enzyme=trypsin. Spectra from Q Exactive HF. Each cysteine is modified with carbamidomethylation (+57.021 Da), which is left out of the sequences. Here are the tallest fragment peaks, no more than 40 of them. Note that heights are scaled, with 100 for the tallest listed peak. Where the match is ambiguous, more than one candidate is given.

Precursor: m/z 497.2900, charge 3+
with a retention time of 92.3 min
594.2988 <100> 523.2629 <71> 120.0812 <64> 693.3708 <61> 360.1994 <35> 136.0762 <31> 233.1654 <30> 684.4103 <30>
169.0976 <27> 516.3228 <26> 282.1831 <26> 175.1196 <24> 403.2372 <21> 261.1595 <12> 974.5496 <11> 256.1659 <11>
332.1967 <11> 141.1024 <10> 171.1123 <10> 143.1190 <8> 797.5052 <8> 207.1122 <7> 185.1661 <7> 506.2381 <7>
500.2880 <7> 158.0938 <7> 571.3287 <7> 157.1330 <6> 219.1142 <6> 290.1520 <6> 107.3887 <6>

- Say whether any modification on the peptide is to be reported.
  No, none.

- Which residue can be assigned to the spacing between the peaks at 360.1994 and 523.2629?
  The residue matching the gap of 163.0635 is tyrosine (Y), residue mass 163.0633.

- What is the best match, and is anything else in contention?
    LFAALPAIVAYGQR (99%)

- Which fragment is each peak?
  immonium F 120.0812; immonium Y 136.0762; int(PA-CO) 141.1024; int(VA-CO) 143.1190; y1-NH3 158.0938; int(PA) 169.0976; int(VA) 171.1123; y1 175.1196; int(FA) 219.1142; a2 233.1654; int(AAL) 256.1659; b2 261.1595; int(ALP) 282.1831; int(FAA) 290.1520; b3 332.1967; y3 360.1994; b4 403.2372; y4-NH3 506.2381; b5 516.3228; y4 523.2629; y11-NH3++ 571.3287; y5 594.2988; b7 684.4103; y6 693.3708; b8 797.5052; y9 974.5496

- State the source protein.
  Citrate synthase (F6W70_01640, A0AAD3ZYN8, Microbacterium maritypicum), residues 133 to 146 (not unique: other genes encoding it, 2).

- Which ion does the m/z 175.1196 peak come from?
  m/z 175.1196 is assigned as y1, that is, the last residue (R), charge 1+.